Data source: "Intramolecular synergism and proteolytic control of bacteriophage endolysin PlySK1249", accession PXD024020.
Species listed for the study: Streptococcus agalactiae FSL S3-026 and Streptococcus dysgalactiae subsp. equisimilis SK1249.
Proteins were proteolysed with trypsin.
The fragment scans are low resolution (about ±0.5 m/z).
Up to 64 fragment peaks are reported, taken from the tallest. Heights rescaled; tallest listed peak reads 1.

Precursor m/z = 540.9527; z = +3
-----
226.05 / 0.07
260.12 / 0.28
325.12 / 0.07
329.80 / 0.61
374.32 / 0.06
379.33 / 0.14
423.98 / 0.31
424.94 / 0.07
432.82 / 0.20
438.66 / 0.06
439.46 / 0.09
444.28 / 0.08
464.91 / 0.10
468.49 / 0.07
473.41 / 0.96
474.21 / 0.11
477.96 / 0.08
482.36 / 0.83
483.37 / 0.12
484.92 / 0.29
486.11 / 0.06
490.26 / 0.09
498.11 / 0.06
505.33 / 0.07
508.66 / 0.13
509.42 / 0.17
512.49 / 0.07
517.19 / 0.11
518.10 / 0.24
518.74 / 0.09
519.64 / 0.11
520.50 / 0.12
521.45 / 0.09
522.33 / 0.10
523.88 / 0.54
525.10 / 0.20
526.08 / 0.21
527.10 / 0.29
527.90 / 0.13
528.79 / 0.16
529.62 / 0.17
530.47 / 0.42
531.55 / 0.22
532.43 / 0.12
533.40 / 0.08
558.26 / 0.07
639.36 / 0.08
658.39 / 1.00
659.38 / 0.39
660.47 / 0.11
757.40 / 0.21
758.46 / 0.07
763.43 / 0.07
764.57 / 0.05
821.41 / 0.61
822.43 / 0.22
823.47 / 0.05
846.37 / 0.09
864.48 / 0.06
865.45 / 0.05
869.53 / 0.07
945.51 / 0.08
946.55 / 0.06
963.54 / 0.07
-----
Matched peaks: 490.26: y4, 658.39: y6 +PA, 329.80: y6^2, 757.40: y7 +V, 379.33: y7^2, 498.11: y13^3, 522.33: b4, 864.48: b7 +NEV, 432.82: b7^2, 963.54: b8 +V, 482.36: b8^2, 505.33: b4-17, 846.37: b7-18, 423.98: b7-18^2, 945.51: b8-18, 659.38: y6 iso1, 758.46: y7 iso1, 946.55: b8-18 iso1
Sequences that fit:
1. EKYTNEVVPALTEK (prob. 90%)
Modifications: none | Molecular formula: C72H117N17O25 | Bonds covered: 5 of 13 | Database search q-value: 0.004 | From protein: Large ribosomal subunit protein uL5 (rplE, Q8E7S9) | Protein's organism: Streptococcus agalactiae | Residues the ladder does not order: K2-T4, N5-V7, P9-A10, L11-K14